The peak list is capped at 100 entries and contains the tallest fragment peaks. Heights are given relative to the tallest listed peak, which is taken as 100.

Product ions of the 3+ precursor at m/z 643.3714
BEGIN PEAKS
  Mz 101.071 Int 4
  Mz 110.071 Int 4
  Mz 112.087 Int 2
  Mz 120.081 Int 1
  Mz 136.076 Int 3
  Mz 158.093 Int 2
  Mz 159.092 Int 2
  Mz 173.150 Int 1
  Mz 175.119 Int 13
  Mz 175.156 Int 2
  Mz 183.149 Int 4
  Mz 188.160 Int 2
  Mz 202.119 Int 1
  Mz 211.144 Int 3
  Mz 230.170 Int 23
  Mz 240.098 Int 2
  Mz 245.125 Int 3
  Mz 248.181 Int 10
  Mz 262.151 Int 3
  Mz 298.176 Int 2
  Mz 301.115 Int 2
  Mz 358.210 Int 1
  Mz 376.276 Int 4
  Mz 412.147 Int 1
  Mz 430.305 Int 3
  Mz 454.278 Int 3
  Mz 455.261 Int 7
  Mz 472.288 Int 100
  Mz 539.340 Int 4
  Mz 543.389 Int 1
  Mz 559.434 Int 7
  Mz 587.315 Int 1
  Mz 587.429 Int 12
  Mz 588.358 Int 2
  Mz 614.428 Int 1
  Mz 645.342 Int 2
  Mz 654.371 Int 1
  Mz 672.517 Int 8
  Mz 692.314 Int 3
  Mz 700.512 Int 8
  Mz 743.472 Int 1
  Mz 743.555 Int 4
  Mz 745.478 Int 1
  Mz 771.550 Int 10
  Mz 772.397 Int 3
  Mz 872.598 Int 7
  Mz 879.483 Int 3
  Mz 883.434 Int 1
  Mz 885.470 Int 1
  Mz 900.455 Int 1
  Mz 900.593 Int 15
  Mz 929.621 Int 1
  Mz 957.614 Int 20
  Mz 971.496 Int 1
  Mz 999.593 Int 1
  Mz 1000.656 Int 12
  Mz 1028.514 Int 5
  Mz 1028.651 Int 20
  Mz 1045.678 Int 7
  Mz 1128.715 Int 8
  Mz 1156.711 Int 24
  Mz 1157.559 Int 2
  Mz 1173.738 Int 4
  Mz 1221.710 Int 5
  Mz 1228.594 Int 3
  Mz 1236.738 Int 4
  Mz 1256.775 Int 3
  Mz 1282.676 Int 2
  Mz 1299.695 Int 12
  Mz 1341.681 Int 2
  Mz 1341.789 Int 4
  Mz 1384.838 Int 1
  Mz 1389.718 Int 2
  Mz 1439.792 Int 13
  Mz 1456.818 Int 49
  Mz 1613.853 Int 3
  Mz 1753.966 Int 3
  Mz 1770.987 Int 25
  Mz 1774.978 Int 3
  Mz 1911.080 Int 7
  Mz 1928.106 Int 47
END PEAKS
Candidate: (tmt)-K(tmt)IAEGAQQGDPLSR (99%)
Chemical formula: C77[13C]8H144N22[15N]2O26 | Precursor mass error: +1.6 ppm | Matched intensity: 77% | Backbone bonds with an ion: 11 of 13 | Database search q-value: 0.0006 | Observed mass: 1927.092 Da
Assigned peaks: 472.288 [y4] | 1456.818 [b10] | 1928.106 [p] | 1156.711 [b7] | 230.170 [intact tag] | 957.614 [b5] | 1028.651 [b6] | 900.593 [b4] | 1439.792 [b10-NH3] | 175.119 [y1] | 1000.656 [a6] | 587.429 [b1] | 771.550 [b3] | 700.512 [b2] | 1128.715 [a7] | 672.517 [a2] | 455.261 [y4-NH3] | 872.598 [a4] | 559.434 [a1] | 1028.514 [y10] | 183.149 [int. PL-CO] | 1341.789 [b9] | 101.071 [Imm-Q] | 743.555 [a3] | 454.278 [y4-H2O] | 772.397 [y7] | 245.125 [y2-NH3] | 262.151 [y2] | 211.144 [int. PL] | 1228.594 [y12] | 158.093 [y1-NH3] | 1341.681 [y13] | 1157.559 [y11] | 301.115 [int. QGD] | 112.087 [Imm-R-NH3] | 298.176 [int. PLS] | 358.210 [y3-NH3] | 900.455 [y8] | 883.434 [y8-NH3] | 971.496 [y9] | 929.621 [a5] | 587.315 [y5]

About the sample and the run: Organism: Homo sapiens. Conditions of this sample: material: esophageal biopsy; multiplexed: Barrett's esophagus, paired adjacent normal and non-Barrett's control biopsies. The peptides come from proteins digested with trypsin. Spectra were acquired on Q Exactive HF-X. The peak lists were processed by MaxQuant, which moves fragments of known charge to their 1+ m/z.